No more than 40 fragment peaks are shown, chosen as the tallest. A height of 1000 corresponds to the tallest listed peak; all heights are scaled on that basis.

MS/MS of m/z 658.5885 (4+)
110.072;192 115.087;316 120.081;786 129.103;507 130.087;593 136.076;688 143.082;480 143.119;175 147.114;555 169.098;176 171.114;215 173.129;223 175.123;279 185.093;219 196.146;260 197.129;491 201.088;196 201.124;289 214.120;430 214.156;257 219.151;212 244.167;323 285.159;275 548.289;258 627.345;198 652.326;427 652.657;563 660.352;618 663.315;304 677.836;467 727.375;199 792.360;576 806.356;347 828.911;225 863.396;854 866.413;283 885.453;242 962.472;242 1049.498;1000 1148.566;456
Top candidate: AAAAAGLTVAEVTGSNVVSVAEDELMR
Estimated confidence: highly likely
Modified residues: none
Formula: C110H187N31O41S
Precursor error: +1.0 ppm
Bonds covered: 11 of 26
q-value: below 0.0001
Observed mass: 2630.325 Da
Residues whose order the peaks leave open: A5-T8, V9-V17, E24-R27
Peak identities: y4 = 548.289; y5 = 663.315; y6 = 792.360; y7 = 863.396; y8 = 962.472; y9 = 1049.498; y10 = 1148.566; b2 = 143.082; b3 = 214.120; b4 = 285.159; b8 = 627.345; a2 = 115.087

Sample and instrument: Digestion protease: trypsin. Fragmentation technique: HCD.